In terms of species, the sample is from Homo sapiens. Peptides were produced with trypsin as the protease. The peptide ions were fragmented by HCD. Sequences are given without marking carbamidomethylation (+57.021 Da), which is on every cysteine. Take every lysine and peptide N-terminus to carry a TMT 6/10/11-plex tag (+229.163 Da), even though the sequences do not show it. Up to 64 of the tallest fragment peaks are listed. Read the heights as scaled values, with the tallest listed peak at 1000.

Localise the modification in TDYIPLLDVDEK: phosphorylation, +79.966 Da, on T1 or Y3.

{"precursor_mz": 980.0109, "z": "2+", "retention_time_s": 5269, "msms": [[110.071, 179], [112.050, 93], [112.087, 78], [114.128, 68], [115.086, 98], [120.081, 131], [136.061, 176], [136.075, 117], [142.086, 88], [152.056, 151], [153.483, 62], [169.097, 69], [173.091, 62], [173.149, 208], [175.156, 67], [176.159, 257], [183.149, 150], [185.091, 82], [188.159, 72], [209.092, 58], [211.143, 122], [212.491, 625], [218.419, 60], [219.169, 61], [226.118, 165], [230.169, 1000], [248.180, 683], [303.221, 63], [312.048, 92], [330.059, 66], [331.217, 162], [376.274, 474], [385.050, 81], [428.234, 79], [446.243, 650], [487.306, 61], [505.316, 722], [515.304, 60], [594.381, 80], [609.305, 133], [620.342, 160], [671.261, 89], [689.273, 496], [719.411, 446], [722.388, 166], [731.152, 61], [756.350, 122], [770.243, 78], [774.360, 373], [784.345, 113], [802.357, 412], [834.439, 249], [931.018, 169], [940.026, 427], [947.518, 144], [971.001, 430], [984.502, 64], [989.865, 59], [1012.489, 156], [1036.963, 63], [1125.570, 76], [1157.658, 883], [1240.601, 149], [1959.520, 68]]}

It sits on Y3: TDY[+79.9663]IPLLDVDEK. It is Y3, and not T1, that fits b1 at 331.217 and b2 at 446.243.

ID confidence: very strong
Ions assigned:
ion	m/z
imm(Y)	136.08
internal IP-CO	183.15
internal IP	211.14
whole tag	230.17
a1	303.22
b1	331.22
y1	376.27
b2-H2O	428.23
b2	446.24
y2-H2O	487.31
y2	505.32
y3	620.34
b3-H2O	671.26
b3	689.27
y4	719.41
a4	774.36
b4-H2O	784.35
b4	802.36
y5	834.44
p-H3PO4^2	931.02
y6	947.52
p-H2O^2	971.00
a6	984.50
b6	1012.49
b7	1125.57
y8	1157.66
b8	1240.60